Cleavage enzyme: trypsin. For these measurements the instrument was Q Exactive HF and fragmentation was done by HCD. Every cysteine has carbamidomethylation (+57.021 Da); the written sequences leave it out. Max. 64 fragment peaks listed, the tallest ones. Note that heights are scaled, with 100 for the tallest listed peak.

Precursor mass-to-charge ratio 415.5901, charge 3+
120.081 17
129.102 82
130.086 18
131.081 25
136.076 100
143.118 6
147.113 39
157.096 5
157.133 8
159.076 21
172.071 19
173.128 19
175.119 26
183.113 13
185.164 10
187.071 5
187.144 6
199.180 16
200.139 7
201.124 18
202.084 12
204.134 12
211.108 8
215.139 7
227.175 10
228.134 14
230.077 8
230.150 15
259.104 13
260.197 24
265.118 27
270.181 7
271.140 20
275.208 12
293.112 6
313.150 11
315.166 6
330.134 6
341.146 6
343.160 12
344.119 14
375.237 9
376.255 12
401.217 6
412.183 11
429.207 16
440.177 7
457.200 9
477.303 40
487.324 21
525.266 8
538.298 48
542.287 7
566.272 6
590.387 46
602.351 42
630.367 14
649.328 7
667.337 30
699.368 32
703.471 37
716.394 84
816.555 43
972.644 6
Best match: ASNGVIIITTKK [0.75] / ASNGVILITTKK [0.25]
Annotation (top candidate):
- y1 +K, 147.113
- y2 +K, 275.208
- y3 +T, 376.255
- y4 +T, 477.303
- y5 +I, 590.387
- y6 +I, 703.471
- y7 +I, 816.555
- y9 +GV, 972.644
- b2 +AS, 159.076
- b5 +NGV, 429.207
- b6 +I, 542.287
- y1-H2O, 129.102
- y1-NH3, 130.086
- y4-H2O++, 230.150
- b5-NH3, 412.183
- b6-NH3, 525.266
- a2, 131.081
- a5, 401.217
- internal SNG, 259.104
- internal GVI, 270.181
- internal NGV, 271.140